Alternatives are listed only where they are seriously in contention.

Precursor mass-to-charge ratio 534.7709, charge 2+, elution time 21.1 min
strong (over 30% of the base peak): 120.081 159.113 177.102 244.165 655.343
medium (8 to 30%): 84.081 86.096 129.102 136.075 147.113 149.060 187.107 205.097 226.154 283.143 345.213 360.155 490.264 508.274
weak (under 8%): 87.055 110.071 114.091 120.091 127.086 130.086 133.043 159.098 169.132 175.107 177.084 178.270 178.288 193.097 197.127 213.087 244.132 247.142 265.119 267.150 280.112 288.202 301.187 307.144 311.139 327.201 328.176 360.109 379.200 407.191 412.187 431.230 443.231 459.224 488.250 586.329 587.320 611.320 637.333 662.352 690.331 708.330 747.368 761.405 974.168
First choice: SVGYKPDFVG, 0.35
What each peak is: 84.081 K-NH3 immonium; 120.081 F immonium; 136.075 Y immonium; 159.113 a2+; 175.107 y2+; 187.107 b2+; 244.132 b3+; 360.155 int PDF; 379.200 a4+; 407.191 b4+; 459.224 int PDFV; 488.250 b9-H2O++; 662.352 y6+; 747.368 b7+

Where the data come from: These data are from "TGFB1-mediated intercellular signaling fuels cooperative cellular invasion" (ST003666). In terms of species, the sample is from Homo sapiens. The sample: material: conditioned medium; strain: follower subpopulation. The enzyme used for digestion was trypsin. The measurements used Thermo Orbitrap Fusion Lumos Tribrid as the mass spectrometer and HCD for fragmentation.